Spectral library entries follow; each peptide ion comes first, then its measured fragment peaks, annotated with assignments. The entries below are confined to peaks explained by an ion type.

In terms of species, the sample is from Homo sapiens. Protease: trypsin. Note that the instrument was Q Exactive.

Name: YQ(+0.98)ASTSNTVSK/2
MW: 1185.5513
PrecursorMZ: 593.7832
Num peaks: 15
129.102 1 y1-H2O
136.076 9 imm Y
147.113 1 y1
234.145 2 y2
265.119 18 a2
293.113 12 b2
434.261 4 y4
531.278 1 y5-NH3
548.306 2 y5
635.336 7 y6
736.381 16 y7
823.415 28 y8
876.436 7 y9-H2O
894.454 100 y9
1023.496 19 y10
Conf.: 99%

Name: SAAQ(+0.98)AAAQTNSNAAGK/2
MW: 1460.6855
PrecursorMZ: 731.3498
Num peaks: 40
129.102 2 y1-H2O
131.082 2 a2
159.077 5 b2
200.103 3 AQ internal
201.087 5 AQ(+0.98) internal
204.135 3 y2
212.103 2 b3-H2O
230.114 7 b3
271.140 2 AAQ internal
272.124 7 AAQ(+0.98) internal
275.172 5 y3
283.141 2 AQT-H2O internal
301.150 3 AQT internal
341.146 6 b4-H2O
343.163 2 AAQ(+0.98)A internal
346.209 5 y4
359.157 5 b4
402.200 1 a5
412.183 10 b5-H2O
430.195 6 b5
443.227 1 y5-NH3
460.251 8 y5
483.220 7 b6-H2O
501.230 6 b6
547.283 10 y6
554.258 2 b7-H2O
572.270 1 b7
661.327 21 y7
745.352 3 y8-NH3
762.376 58 y8
872.423 6 y9-H2O
873.409 30 y9-NH3
890.428 38 y9
944.444 16 y10-NH3
961.467 96 y10
1014.486 12 y11-H2O
1032.501 96 y11
1086.512 7 y12-NH3
1103.540 100 y12
1232.575 7 y13
Conf.: 99%